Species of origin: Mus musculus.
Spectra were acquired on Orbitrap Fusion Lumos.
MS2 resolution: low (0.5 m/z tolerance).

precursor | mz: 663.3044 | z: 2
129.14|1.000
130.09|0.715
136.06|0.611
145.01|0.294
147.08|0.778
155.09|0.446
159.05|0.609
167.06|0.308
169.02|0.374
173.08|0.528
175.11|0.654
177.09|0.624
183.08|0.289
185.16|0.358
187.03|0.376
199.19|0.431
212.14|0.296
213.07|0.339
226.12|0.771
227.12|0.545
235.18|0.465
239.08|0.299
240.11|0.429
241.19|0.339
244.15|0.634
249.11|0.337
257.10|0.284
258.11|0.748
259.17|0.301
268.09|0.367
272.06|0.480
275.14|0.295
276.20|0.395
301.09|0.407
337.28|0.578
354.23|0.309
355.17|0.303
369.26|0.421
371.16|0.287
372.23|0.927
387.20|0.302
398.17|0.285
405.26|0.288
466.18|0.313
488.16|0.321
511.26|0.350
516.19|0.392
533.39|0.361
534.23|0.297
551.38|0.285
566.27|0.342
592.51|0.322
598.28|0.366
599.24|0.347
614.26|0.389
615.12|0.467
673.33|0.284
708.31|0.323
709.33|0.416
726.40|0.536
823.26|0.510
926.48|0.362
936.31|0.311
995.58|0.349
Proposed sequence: ATESLQEVS[Phospho]GPK [0.90]; or ATES[Phospho]LQEVSGPK [0.05]
These differ only in where the modification sits.
Modified residues: phosphorylation on S9
Molecular formula: C52H89N14O24P
Monoisotopic mass: 1324.5912 Da
Explained intensity: 21%
Cleavages seen: 4 of 11
Taxon: Mus musculus
Precursor neutral mass: 1324.594 Da
Residues the ladder does not order: A1-T2, E3-S9
Marked peaks for the leading candidate: y1 (147.08), y2 (244.15), y3 (301.09), b2 (173.08), y2-H2O (226.12), y6-H3PO4 (598.28), y7-H3PO4 (726.40), y9-H3PO4 (926.48), b2-H2O (155.09), b4-H2O (371.16), a2 (145.01), parent-H3PO4^2 (614.26)